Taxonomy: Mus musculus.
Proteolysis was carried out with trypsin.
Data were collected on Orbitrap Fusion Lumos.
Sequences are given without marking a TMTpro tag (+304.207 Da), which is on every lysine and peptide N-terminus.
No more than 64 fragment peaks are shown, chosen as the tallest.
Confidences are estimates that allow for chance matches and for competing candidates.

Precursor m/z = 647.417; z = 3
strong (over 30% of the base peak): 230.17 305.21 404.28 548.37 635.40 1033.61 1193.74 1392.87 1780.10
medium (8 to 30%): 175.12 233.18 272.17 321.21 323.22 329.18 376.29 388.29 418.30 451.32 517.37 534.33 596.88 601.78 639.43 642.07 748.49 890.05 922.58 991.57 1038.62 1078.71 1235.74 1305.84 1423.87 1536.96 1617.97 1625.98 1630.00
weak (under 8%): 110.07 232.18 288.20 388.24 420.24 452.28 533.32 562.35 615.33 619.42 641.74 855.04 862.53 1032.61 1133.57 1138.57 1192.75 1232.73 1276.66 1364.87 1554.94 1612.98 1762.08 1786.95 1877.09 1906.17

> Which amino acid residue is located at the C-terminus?
That is lysine (K).

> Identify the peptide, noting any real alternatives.
VIKENLSPK (confidence 99%)

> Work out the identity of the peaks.
548.37 (y_2); 404.28 (b_1); 1392.87 (b_7); 635.40 (y_3); 305.21 (tag ion); 451.32 (y_1); 596.88 (b_5^2+); 1305.84 (b_6); 517.37 (b_2); 1536.96 (y_8); 376.29 (a_1); 642.07 (parent-17^3+ iso1); 748.49 (y_4); 1078.71 (b_4); 1423.87 (y_7); 991.57 (y_6); 1192.75 (b_5); 862.53 (y_5); 641.74 (parent-17^3+); 1364.87 (a_7)

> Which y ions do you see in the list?
y1, y2, y3, y4, y5, y6, y7 and y8.

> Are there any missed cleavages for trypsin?
1, on the C-terminal side of K3.